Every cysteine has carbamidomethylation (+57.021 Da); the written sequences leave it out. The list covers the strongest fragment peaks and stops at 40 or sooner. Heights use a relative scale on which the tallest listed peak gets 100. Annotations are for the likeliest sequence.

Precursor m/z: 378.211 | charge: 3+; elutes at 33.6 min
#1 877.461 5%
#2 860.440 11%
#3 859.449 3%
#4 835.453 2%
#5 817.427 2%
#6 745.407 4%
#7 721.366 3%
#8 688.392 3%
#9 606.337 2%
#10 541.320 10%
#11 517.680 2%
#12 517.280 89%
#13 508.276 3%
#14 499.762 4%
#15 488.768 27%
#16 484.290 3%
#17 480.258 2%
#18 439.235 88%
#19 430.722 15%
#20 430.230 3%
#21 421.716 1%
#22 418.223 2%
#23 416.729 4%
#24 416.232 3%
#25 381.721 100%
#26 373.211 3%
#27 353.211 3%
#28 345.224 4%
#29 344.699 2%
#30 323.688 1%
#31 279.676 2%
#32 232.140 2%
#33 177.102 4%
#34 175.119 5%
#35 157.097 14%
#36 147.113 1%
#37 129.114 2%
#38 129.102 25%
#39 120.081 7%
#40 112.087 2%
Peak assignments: {"175.119": "y1", "232.140": "y2", "345.224": "y3", "279.676": "y5^2", "353.211": "y6^2", "381.721": "y7^2", "877.461": "y8", "439.235": "y8^2", "488.768": "y9^2", "517.280": "y10^2", "157.097": "b2", "541.320": "y5-NH3", "688.392": "y6-NH3", "344.699": "y6-NH3^2", "745.407": "y7-NH3", "373.211": "y7-NH3^2", "860.440": "y8-NH3", "430.722": "y8-NH3^2", "480.258": "y9-NH3^2", "129.102": "a2", "112.087": "imm. R-NH3", "120.081": "imm. F", "129.114": "imm. R"}
Likeliest peptide: VGVN[+0.9840]GFGRIGR
How sure: confident
Other possibilities: -
Chemical formula: C49H81N17O14
Theoretical neutral mass: 1131.6149 Da
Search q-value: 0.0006
Observed mass: 1131.611 Da
Order not fixed by the main ion series: G7-R8

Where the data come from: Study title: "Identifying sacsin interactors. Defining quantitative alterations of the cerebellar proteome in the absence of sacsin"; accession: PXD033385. Species in the dataset: Homo sapiens and Mus musculus. Digestion of the proteins employed trypsin. Precursors were fragmented using HCD.